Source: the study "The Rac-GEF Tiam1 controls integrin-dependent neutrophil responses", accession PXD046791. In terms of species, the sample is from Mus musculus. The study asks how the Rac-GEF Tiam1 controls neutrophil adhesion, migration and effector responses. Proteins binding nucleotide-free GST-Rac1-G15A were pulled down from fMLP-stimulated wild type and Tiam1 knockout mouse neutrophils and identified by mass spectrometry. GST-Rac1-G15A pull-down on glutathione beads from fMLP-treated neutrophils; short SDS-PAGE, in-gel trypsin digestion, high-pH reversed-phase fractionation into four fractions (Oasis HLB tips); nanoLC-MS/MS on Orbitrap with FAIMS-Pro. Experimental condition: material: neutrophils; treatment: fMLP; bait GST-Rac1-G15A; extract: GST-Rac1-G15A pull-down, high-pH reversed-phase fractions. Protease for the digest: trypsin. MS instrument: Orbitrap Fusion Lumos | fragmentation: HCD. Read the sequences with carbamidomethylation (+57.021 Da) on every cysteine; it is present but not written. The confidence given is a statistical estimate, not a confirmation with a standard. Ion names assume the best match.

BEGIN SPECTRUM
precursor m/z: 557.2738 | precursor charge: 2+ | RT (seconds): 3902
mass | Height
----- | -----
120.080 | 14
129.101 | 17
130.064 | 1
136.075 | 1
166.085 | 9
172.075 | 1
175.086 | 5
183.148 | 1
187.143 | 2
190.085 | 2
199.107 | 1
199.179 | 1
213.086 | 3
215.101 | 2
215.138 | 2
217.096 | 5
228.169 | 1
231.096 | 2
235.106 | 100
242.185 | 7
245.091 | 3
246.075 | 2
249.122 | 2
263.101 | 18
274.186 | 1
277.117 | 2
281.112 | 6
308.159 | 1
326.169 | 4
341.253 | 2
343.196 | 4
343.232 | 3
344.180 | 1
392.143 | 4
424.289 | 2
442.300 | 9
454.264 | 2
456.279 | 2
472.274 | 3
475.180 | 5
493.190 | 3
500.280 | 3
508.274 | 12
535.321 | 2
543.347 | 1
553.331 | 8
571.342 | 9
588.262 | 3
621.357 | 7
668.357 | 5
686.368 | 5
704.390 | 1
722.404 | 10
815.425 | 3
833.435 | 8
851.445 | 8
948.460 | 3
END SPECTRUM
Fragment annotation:
166.085 → y1 +F
281.112 → y2 +D
508.274 → y4 +KV
621.357 → y5 +L
722.404 → y6 +T
851.445 → y7 +E
263.101 → b2 +DF
392.143 → b3 +E
493.190 → b4 +T
833.435 → b7 +LKV
948.460 → b8 +D
704.390 → y6-H2O
245.091 → b2-H2O
475.180 → b4-H2O
588.262 → b5-H2O
815.425 → b7-H2O
235.106 → a2
187.143 → internal TL-CO
213.086 → internal ET-H2O
215.101 → internal VD
215.138 → internal TL
228.169 → internal KV
231.096 → internal ET
242.185 → internal LK
249.122 → internal FE-CO
277.117 → internal FE
326.169 → internal ETL-H2O
341.253 → internal LKV
343.196 → internal KVD
343.232 → internal TLK
344.180 → internal ETL
442.300 → internal TLKV
456.279 → internal LKVD
472.274 → internal ETLK
120.080 → immonium F
Candidates:
  DFETLKVDF (confidence 99%)
Modifications: none
Elemental formula: C52H76N10O17
Share of listed intensity explained: 77%
Species: Schistosoma japonicum
Cleavage: one end was not made by the enzyme
Order not shown by the fragments: D1-F2, K6-V7